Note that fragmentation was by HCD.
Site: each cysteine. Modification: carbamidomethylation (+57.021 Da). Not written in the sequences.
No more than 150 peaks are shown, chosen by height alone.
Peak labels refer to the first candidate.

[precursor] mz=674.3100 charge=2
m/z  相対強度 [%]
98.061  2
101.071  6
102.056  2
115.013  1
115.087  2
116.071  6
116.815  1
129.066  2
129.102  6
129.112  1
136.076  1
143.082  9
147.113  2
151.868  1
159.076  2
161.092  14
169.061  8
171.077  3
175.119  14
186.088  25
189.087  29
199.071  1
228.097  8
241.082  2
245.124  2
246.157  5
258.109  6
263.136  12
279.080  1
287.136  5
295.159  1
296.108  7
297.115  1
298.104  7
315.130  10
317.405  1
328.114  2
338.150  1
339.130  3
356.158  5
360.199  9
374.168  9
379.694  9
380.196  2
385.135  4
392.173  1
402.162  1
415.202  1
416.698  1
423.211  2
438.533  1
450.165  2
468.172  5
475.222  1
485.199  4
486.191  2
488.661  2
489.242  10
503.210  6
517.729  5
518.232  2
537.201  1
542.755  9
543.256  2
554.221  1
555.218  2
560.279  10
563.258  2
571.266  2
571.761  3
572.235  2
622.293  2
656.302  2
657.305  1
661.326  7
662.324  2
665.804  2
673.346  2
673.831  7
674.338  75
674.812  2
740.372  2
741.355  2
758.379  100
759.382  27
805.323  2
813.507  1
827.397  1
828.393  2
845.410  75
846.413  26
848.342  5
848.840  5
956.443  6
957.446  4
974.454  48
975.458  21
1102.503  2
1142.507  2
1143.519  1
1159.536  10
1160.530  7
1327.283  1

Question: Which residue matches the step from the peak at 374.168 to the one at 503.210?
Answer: The distance between the peaks is 129.042, which fits the residue mass of glutamate (E), 129.043.

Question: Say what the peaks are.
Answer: 175.119 = y1 | 246.157 = y2 | 360.199 = y3 | 489.242 = y4 | 560.279 = y5 | 661.326 = y6 | 758.379 = y7 | 379.694 = y7++ | 845.410 = y8 | 423.211 = y8++ | 974.454 = y9 | 1102.503 = y10 | 1159.536 = y11 | 189.087 = b2 | 374.168 = b4 | 503.210 = b5 | 740.372 = y7-H2O | 741.355 = y7-NH3 | 827.397 = y8-H2O | 828.393 = y8-NH3 | 956.443 = y9-H2O | 542.755 = y10-H2O++ | 1142.507 = y11-NH3 | 571.266 = y11-H2O++ | 571.761 = y11-NH3++ | 171.077 = b2-H2O | 228.097 = b3-H2O | 356.158 = b4-H2O | 485.199 = b5-H2O | 572.235 = b6-H2O | 161.092 = a2 | 665.804 = p-NH3++ | 159.076 = int. TG | 186.088 = int. GQ | 258.109 = int. QE | 287.136 = int. TGQ | 315.130 = int. GQE | 402.162 = int. GQES | 101.071 = imm. Q | 102.056 = imm. E | 129.112 = imm. R | 380.196 = y7++ M+1 | 543.256 = y10-H2O++ M+1 | 662.324 = y6 M+1 | 759.382 = y7 M+1 | 846.413 = y8 M+1 | 957.446 = y9-H2O M+1 | 975.458 = y9 M+1 | 1143.519 = y11-NH3 M+1 | 1160.530 = y11 M+1

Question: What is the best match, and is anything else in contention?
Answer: STGQESPTAENAR - 0.99

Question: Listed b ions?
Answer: b2, b4 and b5.

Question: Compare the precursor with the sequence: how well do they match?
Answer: Since the calculated m/z is 674.3104, the error works out to -0.6 ppm.

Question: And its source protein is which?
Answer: Ribosomal biogenesis protein LAS1L (LAS1L, Q9Y4W2), residues 612 to 624.